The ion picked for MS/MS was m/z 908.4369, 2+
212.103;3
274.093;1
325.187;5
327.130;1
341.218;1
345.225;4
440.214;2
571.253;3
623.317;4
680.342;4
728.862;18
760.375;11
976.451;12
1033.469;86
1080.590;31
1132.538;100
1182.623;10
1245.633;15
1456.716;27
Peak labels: {"345.23": "y3", "623.32": "y5", "760.38": "y6", "976.45": "y8", "1033.47": "y9", "1132.54": "y10", "1245.63": "y11", "680.34": "y12++", "1456.72": "y13", "728.86": "y13++", "571.25": "b5", "212.10": "int(PN)", "325.19": "int(PNI)", "327.13": "int(DPN)", "440.21": "int(DPNI)"}
ID: IMDPNIVGSEHYDVAR
Estimated confidence: 99%
Mass error: -1.6 ppm
Explained intensity: 87%
Protein match: ATP synthase F(1) complex subunit beta, mitochondrial (ATP5F1B, P06576)
Protein positions: 407-422
Protein's organism: Homo sapiens

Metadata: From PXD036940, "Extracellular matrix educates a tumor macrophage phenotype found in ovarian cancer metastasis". Organism(s): Homo sapiens. The sample: clinical group: ovarian cancer metastasis; extract: ECM enrichment, urea solubilization, trypsin digest. Digest: trypsin. Acquisition instrument: Q Exactive.